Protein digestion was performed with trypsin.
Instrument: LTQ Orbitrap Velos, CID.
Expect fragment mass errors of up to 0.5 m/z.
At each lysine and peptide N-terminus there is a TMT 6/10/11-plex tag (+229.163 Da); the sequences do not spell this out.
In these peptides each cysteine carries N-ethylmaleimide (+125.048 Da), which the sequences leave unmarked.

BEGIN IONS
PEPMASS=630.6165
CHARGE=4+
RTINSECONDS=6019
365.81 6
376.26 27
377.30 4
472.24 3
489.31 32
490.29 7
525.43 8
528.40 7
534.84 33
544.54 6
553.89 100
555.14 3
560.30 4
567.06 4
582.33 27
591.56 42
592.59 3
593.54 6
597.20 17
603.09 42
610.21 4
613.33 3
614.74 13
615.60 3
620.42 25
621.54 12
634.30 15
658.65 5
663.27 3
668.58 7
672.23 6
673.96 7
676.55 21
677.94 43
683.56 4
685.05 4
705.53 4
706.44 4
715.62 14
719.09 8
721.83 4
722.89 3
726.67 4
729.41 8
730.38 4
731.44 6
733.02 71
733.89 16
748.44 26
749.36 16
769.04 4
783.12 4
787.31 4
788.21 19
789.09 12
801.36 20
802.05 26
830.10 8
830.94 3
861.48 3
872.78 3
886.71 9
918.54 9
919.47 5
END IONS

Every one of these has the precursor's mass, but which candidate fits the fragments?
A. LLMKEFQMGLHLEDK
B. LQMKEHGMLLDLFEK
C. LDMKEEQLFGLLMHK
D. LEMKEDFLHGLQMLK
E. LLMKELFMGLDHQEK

D. b and y ions that find a matching peak: 8 for A, 9 for B, 8 for C, 23 for D and 8 for E.

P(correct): 99%
Identified fragments: 376.26 [y_1], 489.31 [y_2], 620.42 [y_3], 748.44 [y_4], 861.48 [y_5], 918.54 [y_6], 528.40 [y_7 2+], 472.24 [b_2], 603.09 [b_6 2+], 676.55 [b_7 2+], 733.02 [b_8 2+], 801.36 [b_9 2+], 534.84 [b_9 3+], 830.10 [b_10 2+], 553.89 [b_10 3+], 886.71 [b_11 2+], 591.56 [b_11 3+], 677.94 [b_13 3+], 731.44 [y_4-NH3], 715.62 [b_14 3+ or y_10 2+], 377.30 [y_1 iso1], 490.29 [y_2 iso1], 621.54 [y_3 iso1], 749.36 [y_4 iso1], 919.47 [y_6 iso1]